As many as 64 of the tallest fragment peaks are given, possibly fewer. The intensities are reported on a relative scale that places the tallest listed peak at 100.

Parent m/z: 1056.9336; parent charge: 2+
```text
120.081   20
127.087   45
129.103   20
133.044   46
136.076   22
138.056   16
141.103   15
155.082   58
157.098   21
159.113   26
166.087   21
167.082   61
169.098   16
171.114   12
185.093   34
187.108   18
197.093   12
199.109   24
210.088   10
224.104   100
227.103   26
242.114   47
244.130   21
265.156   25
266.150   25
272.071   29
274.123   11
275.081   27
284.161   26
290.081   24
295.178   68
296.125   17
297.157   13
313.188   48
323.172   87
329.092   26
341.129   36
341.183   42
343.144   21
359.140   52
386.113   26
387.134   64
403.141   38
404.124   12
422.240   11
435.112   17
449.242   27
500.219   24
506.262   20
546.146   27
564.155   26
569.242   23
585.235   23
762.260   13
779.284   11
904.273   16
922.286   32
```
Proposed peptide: EC(cam)GGC(cam)PTC(cam)PEC(cam)LSVGPSVF
How sure: near certain, 99%
Competing matches: none close
Molecular formula: C86H133N23O31S4
Error: +5.0 ppm
Explained intensity: 53%
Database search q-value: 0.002
Measured neutral mass: 2111.853 Da
Cleavage: one end was not made by the enzyme
Stretches of unproven order: E1-C2, P6-T7, P9-V14, P16-S17
Labelled peaks:
* 120.081 = F immonium
* 133.044 = C(cam) immonium
* 166.087 = y1
* 224.104 = internal-GPS-H2O
* 242.114 = internal-GPS
* 244.130 = internal-SVG
* 265.156 = y2
* 266.150 = internal-PSV-H2O
* 272.071 = b2-H2O
* 275.081 = internal-C(cam)GG
* 284.161 = internal-PSV
* 290.081 = b2
* 329.092 = b3-H2O
* 341.129 = internal-C(cam)PT-H2O
* 341.183 = internal-SVGP
* 359.140 = internal-C(cam)PT
* 386.113 = b4-H2O
* 387.134 = internal-C(cam)PE
* 404.124 = b4
* 435.112 = internal-C(cam)GGC(cam)
* 449.242 = y4
* 500.219 = internal-PEC(cam)L
* 506.262 = y5
* 546.146 = b5-H2O
* 564.155 = b5
* 585.235 = internal-PTC(cam)PE
* 762.260 = b7
* 904.273 = b8-H2O
* 922.286 = b8

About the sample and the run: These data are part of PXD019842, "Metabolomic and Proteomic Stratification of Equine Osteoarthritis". The biological source of the sample is Equus caballus. Sample details: material: synovial fluid; extract: native (no depletion). Protein cleavage by trypsin. Run on Q Exactive.